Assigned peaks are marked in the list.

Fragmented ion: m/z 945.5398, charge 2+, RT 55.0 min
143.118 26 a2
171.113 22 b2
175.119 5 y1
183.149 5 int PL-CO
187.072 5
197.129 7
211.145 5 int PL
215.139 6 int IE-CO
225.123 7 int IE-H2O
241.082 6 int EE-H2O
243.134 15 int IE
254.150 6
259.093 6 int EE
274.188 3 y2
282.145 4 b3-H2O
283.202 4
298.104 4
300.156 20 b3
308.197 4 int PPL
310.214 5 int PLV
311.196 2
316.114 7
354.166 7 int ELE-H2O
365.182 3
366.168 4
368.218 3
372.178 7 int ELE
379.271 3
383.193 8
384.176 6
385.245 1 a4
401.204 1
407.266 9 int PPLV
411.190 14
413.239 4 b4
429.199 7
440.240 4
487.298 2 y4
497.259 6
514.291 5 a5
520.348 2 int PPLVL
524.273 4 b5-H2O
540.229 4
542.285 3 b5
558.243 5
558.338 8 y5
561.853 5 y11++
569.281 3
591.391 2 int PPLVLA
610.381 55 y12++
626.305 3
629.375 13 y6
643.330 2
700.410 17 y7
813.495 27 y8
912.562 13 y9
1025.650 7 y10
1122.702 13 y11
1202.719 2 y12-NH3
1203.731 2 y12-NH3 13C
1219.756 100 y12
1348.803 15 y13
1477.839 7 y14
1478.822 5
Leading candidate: GIELEEPPLVLAAANVVR - very strong
Modifications: none
Formula: C85H144N22O26
Calculated mass: 1889.0622 Da
Precursor mass error: +1.5 ppm
Backbone bonds with an ion: 15 of 17
Measured neutral mass: 1889.065 Da
Stretches of unproven order: G1-I2, N15-V16

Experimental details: Species of origin: Homo sapiens. The peptide ions were fragmented by HCD.